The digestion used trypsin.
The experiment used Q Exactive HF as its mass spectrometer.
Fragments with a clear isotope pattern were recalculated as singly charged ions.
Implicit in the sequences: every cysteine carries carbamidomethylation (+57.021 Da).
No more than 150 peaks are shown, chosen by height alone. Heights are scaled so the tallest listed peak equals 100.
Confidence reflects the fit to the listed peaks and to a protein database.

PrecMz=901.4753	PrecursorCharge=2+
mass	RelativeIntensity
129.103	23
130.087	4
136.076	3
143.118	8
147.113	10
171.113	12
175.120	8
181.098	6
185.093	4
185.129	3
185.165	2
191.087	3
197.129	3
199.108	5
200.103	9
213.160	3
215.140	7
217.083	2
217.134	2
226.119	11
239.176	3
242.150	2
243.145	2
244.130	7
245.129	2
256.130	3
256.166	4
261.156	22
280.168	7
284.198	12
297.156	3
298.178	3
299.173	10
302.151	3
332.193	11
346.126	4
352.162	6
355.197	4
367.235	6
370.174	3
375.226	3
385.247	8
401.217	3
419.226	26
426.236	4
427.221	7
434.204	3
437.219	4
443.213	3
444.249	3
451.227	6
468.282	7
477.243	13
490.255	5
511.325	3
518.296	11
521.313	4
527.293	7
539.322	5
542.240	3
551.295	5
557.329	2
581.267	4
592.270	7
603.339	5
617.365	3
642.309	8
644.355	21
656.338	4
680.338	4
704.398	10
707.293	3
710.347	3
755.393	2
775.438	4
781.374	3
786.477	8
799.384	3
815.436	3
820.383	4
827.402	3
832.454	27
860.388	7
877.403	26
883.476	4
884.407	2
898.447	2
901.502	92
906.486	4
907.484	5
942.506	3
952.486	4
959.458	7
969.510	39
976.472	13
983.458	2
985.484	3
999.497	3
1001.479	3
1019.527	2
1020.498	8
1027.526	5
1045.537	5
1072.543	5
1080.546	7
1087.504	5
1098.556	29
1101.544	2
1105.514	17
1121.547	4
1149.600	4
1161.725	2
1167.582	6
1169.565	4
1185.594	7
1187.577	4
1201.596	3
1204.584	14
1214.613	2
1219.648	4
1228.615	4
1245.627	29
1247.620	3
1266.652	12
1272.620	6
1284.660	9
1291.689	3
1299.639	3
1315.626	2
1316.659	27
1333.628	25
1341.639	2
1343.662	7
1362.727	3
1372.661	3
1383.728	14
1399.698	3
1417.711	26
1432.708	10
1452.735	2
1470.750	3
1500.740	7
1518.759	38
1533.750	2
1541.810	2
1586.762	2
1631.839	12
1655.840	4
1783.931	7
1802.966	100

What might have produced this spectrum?
GLITTAFEHGASVVSANK (prob. 99%)

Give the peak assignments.
129.103 y1-H2O, 130.087 y1-NH3, 143.118 a2, 147.113 y1, 171.113 b2, 197.129 int IT-H2O, 215.140 int IT, 243.145 y2-H2O, 244.130 y2-NH3, 261.156 y2, 284.198 b3, 332.193 y3, 367.235 b4-H2O, 385.247 b4, 401.217 y4-H2O, 419.226 y4, 468.282 b5-H2O, 518.296 y5, 539.322 b6-H2O, 557.329 b6, 617.365 y6, 704.398 b7, 775.438 y8, 815.436 b8-H2O, 832.454 y9, 952.486 b9-H2O, 969.510 y10, 1027.526 b10, 1080.546 b11-H2O, 1098.556 b11, 1167.582 b12-H2O, 1185.594 b12, 1245.627 y12, 1266.652 b13-H2O, 1284.660 b13, 1299.639 y13-NH3, 1316.659 y13, 1383.728 b14, 1399.698 y14-H2O, 1417.711 y14, 1470.750 b15, 1500.740 y15-H2O, 1518.759 y15, 1541.810 b16, 1631.839 y16, 1655.840 b17